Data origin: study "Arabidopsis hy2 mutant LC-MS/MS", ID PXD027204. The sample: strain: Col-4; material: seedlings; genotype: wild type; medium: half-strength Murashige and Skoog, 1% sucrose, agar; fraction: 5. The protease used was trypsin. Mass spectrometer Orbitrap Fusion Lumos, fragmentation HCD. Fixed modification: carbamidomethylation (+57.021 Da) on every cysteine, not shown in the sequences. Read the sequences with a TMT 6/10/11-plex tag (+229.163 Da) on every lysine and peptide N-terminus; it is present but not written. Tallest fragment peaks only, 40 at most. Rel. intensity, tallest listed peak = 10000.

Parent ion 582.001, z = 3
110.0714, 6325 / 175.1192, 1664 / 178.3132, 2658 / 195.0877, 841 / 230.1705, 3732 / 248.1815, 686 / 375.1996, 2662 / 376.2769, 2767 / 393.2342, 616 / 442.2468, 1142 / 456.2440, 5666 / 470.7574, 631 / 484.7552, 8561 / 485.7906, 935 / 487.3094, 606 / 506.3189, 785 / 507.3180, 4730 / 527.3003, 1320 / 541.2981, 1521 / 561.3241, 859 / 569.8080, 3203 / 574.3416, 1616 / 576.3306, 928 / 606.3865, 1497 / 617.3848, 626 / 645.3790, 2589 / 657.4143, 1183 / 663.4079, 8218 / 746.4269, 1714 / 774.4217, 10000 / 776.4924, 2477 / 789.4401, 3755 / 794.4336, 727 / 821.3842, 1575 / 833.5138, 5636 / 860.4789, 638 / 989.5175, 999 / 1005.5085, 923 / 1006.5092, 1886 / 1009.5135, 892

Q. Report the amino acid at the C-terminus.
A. Lysine, K.

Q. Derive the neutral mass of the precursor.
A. In daltons, 1742.981, from (m/z − 1.00728) × 3.

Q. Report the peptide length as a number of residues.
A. Length: 13 residues.

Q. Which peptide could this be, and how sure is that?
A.
#1 GSISAEHGLGVMK, high, 99%

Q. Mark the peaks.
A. y1 at 376.28, y2 at 507.32, y3 at 606.39, y4 at 663.41, y5 at 776.49, y6 at 833.51, y7 2+ at 485.79, b3 at 487.31, b4 at 574.34, b5 at 645.38, b6 at 774.42, b7 2+ at 456.24, b8 2+ at 484.76, b9 2+ at 541.30, b10 2+ at 569.81, a5 at 617.38, a6 at 746.43, p-NH3 3+ at 576.33, int. HG at 195.09, Imm-H at 110.07, intact tag at 230.17

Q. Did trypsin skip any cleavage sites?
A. Zero.

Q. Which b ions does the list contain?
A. b3, b4, b5, b6, b7, b8, b9 and b10.

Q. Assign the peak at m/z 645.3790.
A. The identity of the m/z 645.3790 peak is b5: the first 5 residues (GSISA), charge 1+.

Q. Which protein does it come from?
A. D-2-hydroxyglutarate dehydrogenase, mitochondrial (D2HGDH, O23240), residues 505 to 517; the same sequence is also encoded elsewhere (other genes: 2).